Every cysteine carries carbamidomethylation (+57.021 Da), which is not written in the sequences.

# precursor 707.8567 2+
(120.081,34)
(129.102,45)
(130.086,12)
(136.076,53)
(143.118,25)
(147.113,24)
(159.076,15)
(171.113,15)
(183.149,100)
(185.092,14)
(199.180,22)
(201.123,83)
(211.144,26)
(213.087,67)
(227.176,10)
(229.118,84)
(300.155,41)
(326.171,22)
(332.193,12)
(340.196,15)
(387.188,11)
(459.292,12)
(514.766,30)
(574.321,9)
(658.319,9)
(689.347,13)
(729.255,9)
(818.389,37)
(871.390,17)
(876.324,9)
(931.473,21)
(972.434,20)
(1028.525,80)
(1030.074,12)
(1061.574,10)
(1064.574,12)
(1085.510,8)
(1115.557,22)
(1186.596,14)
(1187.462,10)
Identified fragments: 183.149 [internal PI-CO], 229.118 [b2], 201.123 [a2], 1028.525 [y9], 129.102 [y1-H2O], 300.155 [b3], 818.389 [y7], 514.766 [y9++], 211.144 [internal PI], 147.113 [y1], 1115.557 [y10], 931.473 [y8], 159.076 [internal AS], 1186.596 [y11], 185.092 [internal SP], 689.347 [y6], 130.086 [y1-NH3], 459.292 [y4], 387.188 [b4], 574.321 [y5]
Candidates:
1) DLASPIEDDAQLK [near certain]
Mods: none; Elemental formula: C60H99N15O24; Calculated mass: 1413.6987 Da; Mass error: +0.1 ppm; Protein match: Diguanylate cyclase (GGDEF) domain-containing protein (Ferpe_0785, H9UBK9); Position in protein: 422-434; Organism: Fervidobacterium pennivorans; Measured neutral mass: 1413.699 Da; Order taken from the database: D1-L2, A10-L12

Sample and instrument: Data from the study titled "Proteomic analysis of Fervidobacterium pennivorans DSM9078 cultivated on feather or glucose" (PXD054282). The biological source of the sample is Fervidobacterium pennivorans DSM 9078. Conditions of this sample: strain: DSM 9078; genome: CP003260. enzyme=trypsin. Instrument: Orbitrap Exploris 480.